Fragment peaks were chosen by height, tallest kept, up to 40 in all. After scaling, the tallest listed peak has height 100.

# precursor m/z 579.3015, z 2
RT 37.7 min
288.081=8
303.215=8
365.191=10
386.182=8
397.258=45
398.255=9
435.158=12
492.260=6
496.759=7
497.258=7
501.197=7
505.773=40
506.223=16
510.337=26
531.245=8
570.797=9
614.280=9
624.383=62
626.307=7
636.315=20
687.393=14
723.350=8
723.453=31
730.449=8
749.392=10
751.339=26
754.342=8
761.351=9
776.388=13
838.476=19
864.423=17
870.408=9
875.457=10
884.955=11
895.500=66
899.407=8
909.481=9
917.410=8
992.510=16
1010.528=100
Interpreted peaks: 397.258 [y3 +HLK], 510.337 [y4 +I], 624.383 [y5 +N], 723.453 [y6 +V], 838.476 [y7 +D], 895.500 [y8 +G], 1010.528 [y9 +N(deam)], 505.773 [y9++], 435.158 [b4], 761.351 [b7 +VNI], 992.510 [y9-H2O], 496.759 [y9-H2O++], 497.258 [y9-NH3++], 570.797 [precursor-NH3++], 288.081 [internal N(deam)GD]
Possible peptides: {"FN(deam)GDVNIHLK": "99%"}
Chemical formula: C52H80N14O16; Calculated mass: 1156.5877 Da; Matched intensity: 63%

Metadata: Sample origin: Adineta vaga. Sample conditions: material: whole animal soluble protein extract. The enzyme used for digestion was trypsin. Spectra from timsTOF Pro.